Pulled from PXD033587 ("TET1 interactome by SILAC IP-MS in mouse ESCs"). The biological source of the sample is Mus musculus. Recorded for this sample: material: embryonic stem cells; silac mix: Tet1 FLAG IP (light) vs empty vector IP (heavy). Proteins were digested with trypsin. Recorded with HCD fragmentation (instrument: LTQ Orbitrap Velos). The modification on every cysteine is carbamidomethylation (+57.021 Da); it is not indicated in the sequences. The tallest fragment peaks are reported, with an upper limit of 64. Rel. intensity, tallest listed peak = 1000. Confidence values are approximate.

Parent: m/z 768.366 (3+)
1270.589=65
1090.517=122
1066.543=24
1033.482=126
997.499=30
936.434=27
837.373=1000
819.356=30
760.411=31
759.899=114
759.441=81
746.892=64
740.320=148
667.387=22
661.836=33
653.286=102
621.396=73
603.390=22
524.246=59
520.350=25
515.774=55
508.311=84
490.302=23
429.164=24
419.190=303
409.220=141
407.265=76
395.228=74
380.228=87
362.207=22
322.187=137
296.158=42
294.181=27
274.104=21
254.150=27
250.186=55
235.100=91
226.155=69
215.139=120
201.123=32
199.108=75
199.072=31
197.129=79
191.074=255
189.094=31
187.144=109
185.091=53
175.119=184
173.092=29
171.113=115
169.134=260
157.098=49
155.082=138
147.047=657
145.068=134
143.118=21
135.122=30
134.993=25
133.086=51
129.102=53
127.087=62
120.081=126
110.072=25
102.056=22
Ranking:
1. TPPVLIM[Oxidation]NDSEGPVPSEDFSR (very high)
Share of listed intensity explained: 61%; Cleavages seen: 15 of 20; Protein: Sal-like protein 4 (Sall4, Q8BX22); Organism: Mus musculus; Residues whose order the peaks leave open: T1-P2, M7-D9, S10-E11, F19-S20
Assigned peaks: 102.056 -> Imm-E, 120.081 -> Imm-F, 127.087 -> internal GP-CO, 155.082 -> internal GP, 157.098 -> internal PS-CO, 169.134 -> internal PV-CO, 171.113 -> a2, 175.119 -> y1, 185.091 -> internal PS, 197.129 -> internal PV, 199.108 -> b2, 254.150 -> internal GPV, 274.104 -> internal SEG, 294.181 -> internal PPV, 296.158 -> b3, 395.228 -> b4, 407.265 -> internal PPVL, 409.220 -> y3, 419.190 -> y7++, 429.164 -> internal PSED, 490.302 -> b5-H2O, 508.311 -> b5, 520.350 -> internal PPVLI, 524.246 -> y4, 603.390 -> b6-H2O, 621.396 -> b6, 653.286 -> y5, 667.387 -> internal PPVLIM[Oxidation], 740.320 -> y6, 819.356 -> y7-H2O, 837.373 -> y7, 936.434 -> y8, 997.499 -> b9, 1033.482 -> y9, 1090.517 -> y10, 1270.589 -> b12